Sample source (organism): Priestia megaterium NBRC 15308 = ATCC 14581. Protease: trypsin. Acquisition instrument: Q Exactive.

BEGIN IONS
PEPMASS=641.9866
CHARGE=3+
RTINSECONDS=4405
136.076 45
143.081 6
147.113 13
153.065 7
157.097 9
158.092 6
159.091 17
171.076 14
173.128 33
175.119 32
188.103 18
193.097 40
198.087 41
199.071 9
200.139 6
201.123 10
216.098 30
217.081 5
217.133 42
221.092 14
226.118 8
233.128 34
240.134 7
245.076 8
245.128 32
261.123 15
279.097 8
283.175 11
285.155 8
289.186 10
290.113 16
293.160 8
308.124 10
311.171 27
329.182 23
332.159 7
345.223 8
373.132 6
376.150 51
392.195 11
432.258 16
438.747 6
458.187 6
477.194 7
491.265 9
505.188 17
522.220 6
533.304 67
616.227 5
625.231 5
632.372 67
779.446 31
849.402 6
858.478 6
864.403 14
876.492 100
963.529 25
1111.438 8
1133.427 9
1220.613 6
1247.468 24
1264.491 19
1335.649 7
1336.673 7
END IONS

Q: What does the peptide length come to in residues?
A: 17 residues in total.

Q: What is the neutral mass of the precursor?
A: The neutral mass is 1922.938 Da, from (m/z − 1.00728) × 3.

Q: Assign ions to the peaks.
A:
mz,ion
175.119,y(1) +R
345.223,y(3) +GI
432.258,y(4) +S
533.304,y(5) +T
632.372,y(6) +V
779.446,y(7) +F
876.492,y(8) +P
438.747,y(8)^2
963.529,y(9) +S
1220.613,y(11) +EQ
1335.649,y(12) +D
216.098,b(2) +NT
329.182,b(3) +I
158.092,y(1)-NH3
858.478,y(8)-H2O
198.087,b(2)-H2O
199.071,b(2)-NH3
311.171,b(3)-H2O
188.103,a(2)
173.128,int VT-CO
201.123,int VT
217.081,int DE-CO
217.133,int PF-CO
233.128,int PY-CO
245.076,int DE
245.128,int PF
261.123,int PY
279.097,int YD
332.159,int SPF
376.150,int PYD
505.188,int PYDE
136.076,imm Y

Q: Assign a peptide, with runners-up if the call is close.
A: NTIPYDEQSPFVTSGIR (99%)